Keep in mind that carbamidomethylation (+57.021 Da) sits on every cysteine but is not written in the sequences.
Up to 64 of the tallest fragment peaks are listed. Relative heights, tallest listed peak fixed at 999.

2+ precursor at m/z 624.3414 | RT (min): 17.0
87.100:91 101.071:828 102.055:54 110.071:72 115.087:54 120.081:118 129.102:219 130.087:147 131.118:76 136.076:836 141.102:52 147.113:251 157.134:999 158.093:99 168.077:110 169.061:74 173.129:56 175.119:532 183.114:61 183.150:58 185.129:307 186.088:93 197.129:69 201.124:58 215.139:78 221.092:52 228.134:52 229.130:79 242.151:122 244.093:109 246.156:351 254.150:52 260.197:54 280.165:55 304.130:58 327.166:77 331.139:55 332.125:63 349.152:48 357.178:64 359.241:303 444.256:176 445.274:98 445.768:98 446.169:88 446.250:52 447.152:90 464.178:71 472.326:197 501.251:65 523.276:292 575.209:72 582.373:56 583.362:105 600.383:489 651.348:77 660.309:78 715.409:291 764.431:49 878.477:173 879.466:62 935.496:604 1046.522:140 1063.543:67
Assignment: ALQGYDQLLAR - confident, 99%
Modified residues: none
Chemical formula: C55H90N16O17
Calculated mass: 1246.6670 Da
Bonds covered: 9 of 10
Order taken from the database: A1-L2
Peak annotations: 101.071 (immonium Q) | 136.076 (immonium Y) | 157.134 (a2) | 158.093 (y1-NH3) | 175.119 (y1) | 185.129 (b2) | 186.088 (int(QG)) | 221.092 (int(GY)) | 229.130 (y2-NH3) | 242.151 (int(LQ)) | 244.093 (int(DQ)) | 246.156 (y2) | 349.152 (int(QGY)) | 357.178 (int(DQL)) | 359.241 (y3) | 464.178 (int(QGYD)) | 472.326 (y4) | 523.276 (y9-H2O++) | 583.362 (y5-NH3) | 600.383 (y5) | 715.409 (y6) | 878.477 (y7) | 935.496 (y8) | 1046.522 (y9-NH3)

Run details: Protease used: trypsin. Fragmentation was carried out by HCD, with Q Exactive as the instrument.